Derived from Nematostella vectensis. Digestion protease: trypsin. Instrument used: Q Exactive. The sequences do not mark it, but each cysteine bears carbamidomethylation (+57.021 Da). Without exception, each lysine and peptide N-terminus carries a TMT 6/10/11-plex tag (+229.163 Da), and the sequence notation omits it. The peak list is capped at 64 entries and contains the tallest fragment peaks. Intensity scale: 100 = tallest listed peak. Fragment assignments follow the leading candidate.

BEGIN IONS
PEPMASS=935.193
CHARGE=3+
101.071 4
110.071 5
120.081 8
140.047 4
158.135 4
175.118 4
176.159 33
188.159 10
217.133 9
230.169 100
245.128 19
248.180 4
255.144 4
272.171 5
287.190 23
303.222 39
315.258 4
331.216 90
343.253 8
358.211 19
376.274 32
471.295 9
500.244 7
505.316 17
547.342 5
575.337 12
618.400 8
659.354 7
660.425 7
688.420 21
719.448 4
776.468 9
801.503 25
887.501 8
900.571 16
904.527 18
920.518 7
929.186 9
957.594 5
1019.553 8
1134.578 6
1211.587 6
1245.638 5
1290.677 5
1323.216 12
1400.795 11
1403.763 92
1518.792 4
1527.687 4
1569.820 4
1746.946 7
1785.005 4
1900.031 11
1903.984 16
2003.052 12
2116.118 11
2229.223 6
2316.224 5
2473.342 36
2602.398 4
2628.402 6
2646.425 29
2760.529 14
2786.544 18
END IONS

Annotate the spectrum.
mz,ion
101.071,imm. Q
120.081,imm. F
217.133,internal PF-CO
230.169,tag ion
245.128,internal PF
303.222,a1
331.216,b1
358.211,internal PFL
376.274,y1
471.295,internal PFLL
500.244,internal DLRD
505.316,y2
547.342,a3
575.337,b3
618.400,y3
660.425,a4
688.420,b4
719.448,y4
776.468,y5
801.503,b5
887.501,y6-NH3
900.571,b6
904.527,y6
929.186,prec-H2O^3
957.594,b7
1019.553,y7
1134.578,y8
1290.677,y9
1400.795,b11
1403.763,y10
1518.792,y11
1785.005,b14
1900.031,b15
1903.984,y15
2003.052,y16
2116.118,y17
2229.223,y18
2473.342,y20

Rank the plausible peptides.
TPFLLVGTQVDLRDDQGTIEK - confident, 99%

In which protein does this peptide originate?
Uncharacterized protein (NEMVEDRAFT_v1g189251, A7SFJ1), residues 108 to 128.

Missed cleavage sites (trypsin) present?
The peptide has 1, after R13.